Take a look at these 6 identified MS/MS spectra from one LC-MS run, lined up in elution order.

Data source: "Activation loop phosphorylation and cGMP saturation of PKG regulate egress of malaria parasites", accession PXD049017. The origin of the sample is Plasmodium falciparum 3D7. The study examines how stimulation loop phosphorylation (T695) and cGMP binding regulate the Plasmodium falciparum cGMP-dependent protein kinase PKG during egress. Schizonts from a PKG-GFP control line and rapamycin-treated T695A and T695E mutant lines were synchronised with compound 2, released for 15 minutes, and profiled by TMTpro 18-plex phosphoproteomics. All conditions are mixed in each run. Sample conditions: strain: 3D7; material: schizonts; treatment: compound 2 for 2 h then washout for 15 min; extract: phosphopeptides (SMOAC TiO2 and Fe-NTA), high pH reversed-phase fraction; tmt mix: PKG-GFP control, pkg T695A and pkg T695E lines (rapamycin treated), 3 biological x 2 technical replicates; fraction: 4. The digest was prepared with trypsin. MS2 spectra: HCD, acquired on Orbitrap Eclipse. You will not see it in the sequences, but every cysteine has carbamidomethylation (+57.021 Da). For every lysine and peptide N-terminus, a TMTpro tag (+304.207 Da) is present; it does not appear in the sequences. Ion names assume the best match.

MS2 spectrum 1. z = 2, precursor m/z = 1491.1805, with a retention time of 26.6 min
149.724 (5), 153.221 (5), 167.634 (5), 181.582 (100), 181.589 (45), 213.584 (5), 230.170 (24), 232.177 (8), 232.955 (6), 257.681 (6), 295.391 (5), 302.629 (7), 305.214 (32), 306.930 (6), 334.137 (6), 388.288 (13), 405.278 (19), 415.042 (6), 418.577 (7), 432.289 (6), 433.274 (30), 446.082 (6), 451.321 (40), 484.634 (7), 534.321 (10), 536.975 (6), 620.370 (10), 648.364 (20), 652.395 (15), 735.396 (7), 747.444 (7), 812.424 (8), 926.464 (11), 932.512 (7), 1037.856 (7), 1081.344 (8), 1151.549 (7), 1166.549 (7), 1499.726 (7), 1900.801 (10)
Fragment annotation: 451.321 [y1] | 652.395 [y3] | 812.424 [y4] | 926.464 [y5] | 433.274 [b1] | 534.321 [b2] | 648.364 [b3] | 735.396 [b4] | 1151.549 [y7-17] | 405.278 [a1] | 620.370 [a3] | 305.214 [intact tag]
Proposed peptides:
1. QTNSNNNSEYNNEQNNCSNK, probability 0.90

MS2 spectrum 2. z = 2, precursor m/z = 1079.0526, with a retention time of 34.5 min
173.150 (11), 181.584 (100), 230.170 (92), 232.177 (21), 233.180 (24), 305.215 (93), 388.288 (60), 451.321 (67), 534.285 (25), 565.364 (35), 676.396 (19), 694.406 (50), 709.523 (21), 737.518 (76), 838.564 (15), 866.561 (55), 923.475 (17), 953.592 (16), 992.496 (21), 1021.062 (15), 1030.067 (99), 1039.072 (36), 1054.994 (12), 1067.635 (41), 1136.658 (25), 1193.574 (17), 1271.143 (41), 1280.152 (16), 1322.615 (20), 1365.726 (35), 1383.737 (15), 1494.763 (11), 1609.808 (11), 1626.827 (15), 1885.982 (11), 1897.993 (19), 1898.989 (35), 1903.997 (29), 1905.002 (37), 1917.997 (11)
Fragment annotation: 451.321 [y1] | 565.364 [y2] | 694.406 [y3] | 923.475 [y5] | 737.518 [b1] | 866.561 [b2] | 953.592 [b3] | 1067.635 [b4] | 676.396 [y3-18] | 992.496 [y6-98] | 1193.574 [y8-98] | 1322.615 [y9-98] | 1136.658 [b5-98] | 1365.726 [b7-98] | 1494.763 [b8-98] | 709.523 [a1] | 838.564 [a2] | 1030.067 [prec-98^2+] | 305.215 [intact tag]
Proposed peptides:
1. KESNS(+79.97)NDENK, probability 0.99

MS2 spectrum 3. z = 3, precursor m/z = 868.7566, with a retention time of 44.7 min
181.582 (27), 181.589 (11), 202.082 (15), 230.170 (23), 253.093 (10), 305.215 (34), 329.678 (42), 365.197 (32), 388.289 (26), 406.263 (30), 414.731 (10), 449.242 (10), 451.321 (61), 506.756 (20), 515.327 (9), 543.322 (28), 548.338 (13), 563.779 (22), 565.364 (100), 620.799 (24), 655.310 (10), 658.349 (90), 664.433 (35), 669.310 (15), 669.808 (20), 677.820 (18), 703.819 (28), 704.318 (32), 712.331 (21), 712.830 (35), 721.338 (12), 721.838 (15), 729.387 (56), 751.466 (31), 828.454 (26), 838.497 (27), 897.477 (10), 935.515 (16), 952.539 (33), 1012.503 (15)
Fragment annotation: 451.321 [y1] | 565.364 [y2] | 664.433 [y3] | 751.466 [y4] | 838.497 [y5] | 952.539 [y6] | 406.263 [b1] | 543.322 [b2] | 658.349 [b3] | 329.678 [b3^2+] | 729.387 [b4] | 365.197 [b4^2+] | 828.454 [b5] | 414.731 [b5^2+] | 548.338 [y2-17] | 935.515 [y6-17] | 897.477 [b6-98] | 449.242 [b6-98^2+] | 1012.503 [b7-98] | 506.756 [b7-98^2+] | 563.779 [b8-98^2+] | 620.799 [b9-98^2+] | 677.820 [b10-98^2+] | 721.338 [b11-98^2+] | 515.327 [a2] | 202.082 [internal-NS] | 253.093 [internal-HD] | 305.215 [intact tag] | 721.838 [b11-98^2+ isotope]
Proposed peptides:
1. THDAVS(+79.97)DNNNSINSSVNK, probability 0.99

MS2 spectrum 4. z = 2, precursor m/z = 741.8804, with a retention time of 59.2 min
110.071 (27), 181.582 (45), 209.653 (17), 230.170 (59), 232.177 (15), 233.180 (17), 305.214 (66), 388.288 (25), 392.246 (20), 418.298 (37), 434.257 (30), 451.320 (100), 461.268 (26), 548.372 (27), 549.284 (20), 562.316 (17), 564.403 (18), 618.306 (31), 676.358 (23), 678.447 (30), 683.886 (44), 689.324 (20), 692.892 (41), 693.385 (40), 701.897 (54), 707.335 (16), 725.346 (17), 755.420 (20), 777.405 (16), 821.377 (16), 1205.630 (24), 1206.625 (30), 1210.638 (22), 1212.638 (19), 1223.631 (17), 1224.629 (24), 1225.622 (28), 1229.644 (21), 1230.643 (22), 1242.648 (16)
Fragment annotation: 451.320 [y1] | 564.403 [y2] | 678.447 [y3] | 392.246 [b1] | 461.268 [b2-98] | 707.335 [b4-98] | 821.377 [b5-98] | 692.892 [prec-98^2+] | 305.214 [intact tag]
Proposed peptides:
1. SS(+79.97)MDNIK, probability 0.98

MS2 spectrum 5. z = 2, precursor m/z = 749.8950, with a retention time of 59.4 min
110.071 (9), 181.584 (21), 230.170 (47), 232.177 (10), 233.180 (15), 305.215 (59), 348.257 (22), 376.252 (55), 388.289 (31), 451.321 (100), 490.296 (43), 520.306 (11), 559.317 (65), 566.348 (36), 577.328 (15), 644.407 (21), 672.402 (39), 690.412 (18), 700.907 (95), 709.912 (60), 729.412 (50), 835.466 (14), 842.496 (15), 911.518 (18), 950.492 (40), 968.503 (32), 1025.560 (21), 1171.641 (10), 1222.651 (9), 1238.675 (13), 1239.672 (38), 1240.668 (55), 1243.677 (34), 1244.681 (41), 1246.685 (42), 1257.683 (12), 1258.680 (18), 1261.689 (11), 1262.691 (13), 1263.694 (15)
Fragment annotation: 451.321 [y1] | 566.348 [y2] | 729.412 [y3] | 842.496 [y4] | 376.252 [b1] | 490.296 [b2] | 911.518 [y5-98] | 1025.560 [y6-98] | 559.317 [b3-98] | 672.402 [b4-98] | 835.466 [b5-98] | 950.492 [b6-98] | 348.257 [a1] | 700.907 [prec-98^2+] | 305.215 [intact tag]
Proposed peptides:
1. ANS(+79.97)IYDK, probability 0.99

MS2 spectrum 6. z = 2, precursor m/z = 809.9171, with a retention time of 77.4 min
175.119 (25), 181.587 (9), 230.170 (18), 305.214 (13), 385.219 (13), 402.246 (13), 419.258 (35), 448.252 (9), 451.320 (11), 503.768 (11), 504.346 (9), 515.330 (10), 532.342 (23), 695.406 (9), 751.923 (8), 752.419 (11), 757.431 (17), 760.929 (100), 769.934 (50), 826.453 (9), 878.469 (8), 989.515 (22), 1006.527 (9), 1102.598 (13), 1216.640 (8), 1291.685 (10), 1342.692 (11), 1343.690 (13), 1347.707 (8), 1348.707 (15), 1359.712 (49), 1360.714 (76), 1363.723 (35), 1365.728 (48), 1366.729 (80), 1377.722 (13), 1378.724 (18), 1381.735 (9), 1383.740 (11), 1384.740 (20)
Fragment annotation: 175.119 [y1] | 402.246 [y3] | 515.330 [y4] | 757.431 [y6] | 419.258 [b1] | 532.342 [b2] | 695.406 [b3] | 385.219 [y3-17] | 826.453 [y7-98] | 989.515 [y8-98] | 1102.598 [y9-98] | 878.469 [b5-98] | 1006.527 [b6-98] | 504.346 [a2] | 760.929 [prec-98^2+] | 305.214 [intact tag]
Proposed peptides:
1. NIYS(+79.97)NQINIR, probability 0.99